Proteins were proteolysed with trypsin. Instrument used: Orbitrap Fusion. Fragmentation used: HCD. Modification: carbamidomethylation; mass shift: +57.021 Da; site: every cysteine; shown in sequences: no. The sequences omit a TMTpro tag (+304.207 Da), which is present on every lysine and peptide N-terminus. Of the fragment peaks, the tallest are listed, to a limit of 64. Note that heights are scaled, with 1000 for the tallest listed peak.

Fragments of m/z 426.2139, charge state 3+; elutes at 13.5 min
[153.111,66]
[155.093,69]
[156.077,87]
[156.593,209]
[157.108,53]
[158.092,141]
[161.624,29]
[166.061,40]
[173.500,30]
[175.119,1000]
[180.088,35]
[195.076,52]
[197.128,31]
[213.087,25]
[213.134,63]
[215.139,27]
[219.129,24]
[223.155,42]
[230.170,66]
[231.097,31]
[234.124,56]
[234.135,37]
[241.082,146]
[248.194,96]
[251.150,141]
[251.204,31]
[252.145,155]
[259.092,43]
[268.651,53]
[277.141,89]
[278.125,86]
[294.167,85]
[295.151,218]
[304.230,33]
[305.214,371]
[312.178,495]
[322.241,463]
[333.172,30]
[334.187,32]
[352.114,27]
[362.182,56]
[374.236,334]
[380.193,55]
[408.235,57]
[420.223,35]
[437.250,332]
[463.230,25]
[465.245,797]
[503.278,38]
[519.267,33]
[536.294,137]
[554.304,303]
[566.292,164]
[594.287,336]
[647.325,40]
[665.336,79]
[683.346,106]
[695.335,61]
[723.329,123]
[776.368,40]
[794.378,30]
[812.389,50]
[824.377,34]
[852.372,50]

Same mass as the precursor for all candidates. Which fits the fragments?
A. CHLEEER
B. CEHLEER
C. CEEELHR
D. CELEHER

Candidate C, CEEELHR. Matched fragment ions of the b and y series: 3 for A, 5 for B, 11 for C and 5 for D.

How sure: almost certain
Peak labels: 156.593 -> y2 2+; 157.108 -> y1-H2O; 158.092 -> y1-NH3; 175.119 -> y1; 213.134 -> y3 2+; 223.155 -> int. LH-CO; 231.097 -> int. EE-CO; 241.082 -> int. EE-H2O; 251.150 -> int. LH; 259.092 -> int. EE; 268.651 -> y4-H2O 2+; 294.167 -> y2-H2O; 295.151 -> y2-NH3; 305.214 -> whole tag; 312.178 -> y2; 333.172 -> y5-H2O 2+; 362.182 -> int. ELH-H2O; 380.193 -> int. ELH; 408.235 -> y3-NH3; 437.250 -> a1; 465.245 -> b1; 536.294 -> y4-H2O; 554.304 -> y4; 566.292 -> a2; 594.287 -> b2; 665.336 -> y5-H2O; 683.346 -> y5; 695.335 -> a3; 723.329 -> b3; 794.378 -> y6-H2O; 812.389 -> y6; 824.377 -> a4; 852.372 -> b4